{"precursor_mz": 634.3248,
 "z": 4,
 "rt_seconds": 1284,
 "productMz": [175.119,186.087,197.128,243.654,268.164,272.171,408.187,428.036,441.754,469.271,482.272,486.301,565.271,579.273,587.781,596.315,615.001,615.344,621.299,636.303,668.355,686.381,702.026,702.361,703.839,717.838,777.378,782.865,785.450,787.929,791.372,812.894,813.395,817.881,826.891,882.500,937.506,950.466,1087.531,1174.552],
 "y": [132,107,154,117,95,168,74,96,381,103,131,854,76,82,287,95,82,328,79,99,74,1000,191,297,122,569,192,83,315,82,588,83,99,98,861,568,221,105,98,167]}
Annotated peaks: y1 +R = 175.12 | y4 +PTI = 486.30 | y4++ = 243.65 | y5 +E = 615.34 | y6 +A = 686.38 | y7 +V = 785.45 | y8 +P = 882.50 | y8++ = 441.75 | b9 = 950.47 | b10 +H = 1087.53 | b11 +S = 1174.55 | b11++ = 587.78 | b12++ +P = 636.30 | b13++ +Y = 717.84 | b14++ +F = 791.37 | b15++ +A = 826.89 | y4-NH3 = 469.27 | b11-NH3++ = 579.27 | b14-NH3++ = 782.87 | b15-H2O++ = 817.88 | int(PV) = 197.13 | int(APV) = 268.16 | int(PYF) = 408.19
Candidates:
#1 AEGREPPVNHSPYFAPVAEPTIR (0.99)
Monoisotopic mass: 2533.2714 Da | Intensity explained: 77% | Bond coverage: 12 of 22 | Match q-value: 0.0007 | Protein match: N-acyl-L-amino acid amidohydrolase (CCNA_02900, A0A0H3CBR1) | Taxon: Caulobacter vibrioides | Residues the ladder does not order: A1-N9, P20-I22

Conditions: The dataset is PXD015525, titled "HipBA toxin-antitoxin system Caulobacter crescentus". The sample derives from Caulobacter vibrioides NA1000. The study examines three hipBA toxin-antitoxin modules in Caulobacter crescentus and their role in antibiotic persistence and phosphorylation of aminoacyl-tRNA synthetases. These runs are an initial phosphoproteome of unstressed wild-type NA1000 in exponential growth, analysed as strong cation exchange fractions enriched for phosphopeptides. Conditions of this sample: strain: NA1000; material: cells; genotype: wild type; time: exponential phase; medium: PYE; extract: SCX fraction, IMAC phosphopeptide enrichment. Peptides were generated by digestion with trypsin. How were the spectra acquired? On Q Exactive, using HCD.